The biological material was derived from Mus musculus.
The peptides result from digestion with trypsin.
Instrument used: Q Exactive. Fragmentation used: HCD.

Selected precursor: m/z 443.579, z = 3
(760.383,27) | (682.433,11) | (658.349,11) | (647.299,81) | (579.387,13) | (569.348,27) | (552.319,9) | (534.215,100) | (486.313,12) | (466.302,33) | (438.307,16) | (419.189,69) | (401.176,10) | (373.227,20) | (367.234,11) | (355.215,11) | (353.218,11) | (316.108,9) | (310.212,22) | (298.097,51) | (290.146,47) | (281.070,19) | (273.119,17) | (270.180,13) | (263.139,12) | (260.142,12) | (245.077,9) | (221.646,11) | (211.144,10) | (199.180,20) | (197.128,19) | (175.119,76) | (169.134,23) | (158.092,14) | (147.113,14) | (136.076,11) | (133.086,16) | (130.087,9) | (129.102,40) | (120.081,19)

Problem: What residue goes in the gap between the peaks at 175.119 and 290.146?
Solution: gap=115.027; residue=aspartate (D); residue mass=115.027

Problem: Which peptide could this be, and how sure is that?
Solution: MKLPVLLDEDR
Confidence in the match: 0.98

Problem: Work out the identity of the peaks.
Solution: y4+ (534.215), y5+ (647.299), y1+ (175.119), y3+ (419.189), y2+ (290.146), b5+ (569.348), y6+ (760.383), internal PV-CO (169.134), internal LPV (310.212), b3+ (373.227), internal PV (197.128), y2-NH3+ (273.119), internal KLPV (438.307), y1-NH3+ (158.092), b2+ (260.142), b6+ (682.433), b3-H2O+ (355.215), y3-H2O+ (401.176), internal LP (211.144), internal DE (245.077), b5-NH3+ (552.319)

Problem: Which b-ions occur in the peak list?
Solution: b2, b3, b5 and b6.

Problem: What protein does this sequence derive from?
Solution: Mucin-2 (Fcgbpl1, E9PVG8), residues 918 to 928.

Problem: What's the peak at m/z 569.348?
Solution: m/z 569.348 is b5+: the first 5 residues (MKLPV), charge 1+.

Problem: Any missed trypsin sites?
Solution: Missed after K2; count 1.